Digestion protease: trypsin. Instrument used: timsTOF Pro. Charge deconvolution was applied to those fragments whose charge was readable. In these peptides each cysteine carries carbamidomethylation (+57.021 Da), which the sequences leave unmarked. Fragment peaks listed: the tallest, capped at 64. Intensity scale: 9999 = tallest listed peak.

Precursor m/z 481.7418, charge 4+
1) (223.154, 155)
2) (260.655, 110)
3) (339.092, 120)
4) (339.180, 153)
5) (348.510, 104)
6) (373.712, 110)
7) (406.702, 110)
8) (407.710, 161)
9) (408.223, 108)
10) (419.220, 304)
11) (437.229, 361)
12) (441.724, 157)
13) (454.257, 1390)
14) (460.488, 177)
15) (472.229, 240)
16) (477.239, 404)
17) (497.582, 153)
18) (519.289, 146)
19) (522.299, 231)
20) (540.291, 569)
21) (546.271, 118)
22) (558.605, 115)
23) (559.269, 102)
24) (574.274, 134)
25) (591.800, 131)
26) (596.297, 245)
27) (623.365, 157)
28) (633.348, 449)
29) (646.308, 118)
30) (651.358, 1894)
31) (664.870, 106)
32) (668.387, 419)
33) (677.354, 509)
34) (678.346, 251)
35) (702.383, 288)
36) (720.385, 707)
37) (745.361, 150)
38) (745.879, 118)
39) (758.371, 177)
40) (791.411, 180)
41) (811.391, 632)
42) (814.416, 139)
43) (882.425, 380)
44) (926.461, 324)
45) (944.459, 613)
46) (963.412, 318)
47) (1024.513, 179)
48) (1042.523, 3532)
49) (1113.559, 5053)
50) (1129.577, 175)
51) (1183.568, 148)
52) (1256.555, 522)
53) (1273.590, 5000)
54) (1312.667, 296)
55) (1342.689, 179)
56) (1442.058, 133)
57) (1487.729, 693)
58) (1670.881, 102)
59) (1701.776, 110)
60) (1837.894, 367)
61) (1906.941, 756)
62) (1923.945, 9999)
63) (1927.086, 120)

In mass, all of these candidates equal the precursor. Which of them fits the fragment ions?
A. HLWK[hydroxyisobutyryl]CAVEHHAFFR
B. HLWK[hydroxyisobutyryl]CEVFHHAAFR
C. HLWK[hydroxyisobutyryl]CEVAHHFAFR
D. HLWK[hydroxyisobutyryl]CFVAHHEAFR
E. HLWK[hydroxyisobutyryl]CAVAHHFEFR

HLWK[hydroxyisobutyryl]CAVEHHAFFR, listed as A. Totals of matched b and y ions: 17 for A, 8 for B, 13 for C, 8 for D and 12 for E.

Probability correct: 90%
Identified fragments: 1923.945 -> p | 1113.559 -> y9 | 1273.590 -> y10 | 1042.523 -> y8 | 651.358 -> b4 | 1487.729 -> y11 | 811.391 -> b5 | 540.291 -> y4 | 1256.555 -> y10-NH3 | 677.354 -> y5 | 633.348 -> b4-H2O | 477.239 -> p-H2O^4+ | 882.425 -> b6 | 437.229 -> b3 | 419.220 -> b3-H2O | 596.297 -> y13^3+ | 472.229 -> y7^2+ | 1024.513 -> y8-H2O | 407.710 -> y6^2+ | 623.365 -> a4 | 441.724 -> b6^2+ | 223.154 -> a2 | 339.180 -> y5^2+ | 814.416 -> y6 | 558.605 -> y12^3+